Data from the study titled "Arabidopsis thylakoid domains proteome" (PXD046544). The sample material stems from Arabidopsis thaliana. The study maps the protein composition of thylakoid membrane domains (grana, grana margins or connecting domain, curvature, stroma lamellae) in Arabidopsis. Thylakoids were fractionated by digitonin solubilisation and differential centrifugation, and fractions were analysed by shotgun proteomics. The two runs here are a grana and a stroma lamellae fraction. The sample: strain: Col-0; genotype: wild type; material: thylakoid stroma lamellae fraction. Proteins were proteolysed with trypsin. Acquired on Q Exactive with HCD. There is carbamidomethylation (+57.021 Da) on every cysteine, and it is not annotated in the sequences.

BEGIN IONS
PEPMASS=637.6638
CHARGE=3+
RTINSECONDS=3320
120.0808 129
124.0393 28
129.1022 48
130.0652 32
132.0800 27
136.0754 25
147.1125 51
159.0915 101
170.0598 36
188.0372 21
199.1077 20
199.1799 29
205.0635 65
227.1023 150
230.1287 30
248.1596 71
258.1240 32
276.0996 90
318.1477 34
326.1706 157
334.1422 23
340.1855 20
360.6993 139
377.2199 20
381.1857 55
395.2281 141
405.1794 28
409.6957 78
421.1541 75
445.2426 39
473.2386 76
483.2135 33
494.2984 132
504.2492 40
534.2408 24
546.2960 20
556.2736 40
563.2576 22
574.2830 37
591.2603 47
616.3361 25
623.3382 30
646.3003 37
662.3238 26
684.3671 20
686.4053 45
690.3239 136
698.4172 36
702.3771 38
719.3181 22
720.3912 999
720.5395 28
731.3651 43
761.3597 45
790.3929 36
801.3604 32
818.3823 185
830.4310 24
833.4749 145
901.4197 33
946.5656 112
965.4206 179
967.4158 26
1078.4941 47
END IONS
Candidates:
1) WAM(diox)LGVAGM(ox)LLPEVFTK 90%
Mods: dioxidation on M3 and oxidation on M9 | Cleavages seen: 15 of 16 | Order not fixed by the main ion series: W1-A2
Fragment annotation: 147.11 [y1] | 248.16 [y2] | 395.23 [y3] | 494.30 [y4] | 623.34 [y5] | 720.39 [y6] | 360.70 [y6^2] | 833.47 [y7] | 946.57 [y8] | 258.12 [b2] | 421.15 [b3] | 534.24 [b4] | 591.26 [b5] | 690.32 [b6] | 761.36 [b7] | 818.38 [b8] | 965.42 [b9] | 1078.49 [b10] | 129.10 [y1-18] | 377.22 [y3-18] | 702.38 [y6-18] | 901.42 [b9-64] | 230.13 [a2] | 790.39 [a8] | 199.11 [int. PE-28] | 205.06 [int. GM(ox)] | 227.10 [int. PE] | 276.10 [int. AGM(ox)] | 318.15 [int. GM(ox)L] | 326.17 [int. PEV] | 334.14 [int. M(diox)LG] | 340.19 [int. LPE] | 405.18 [int. AM(diox)LG] | 473.24 [int. PEVF] | 574.28 [int. PEVFT] | 120.08 [imm F] | 159.09 [imm W]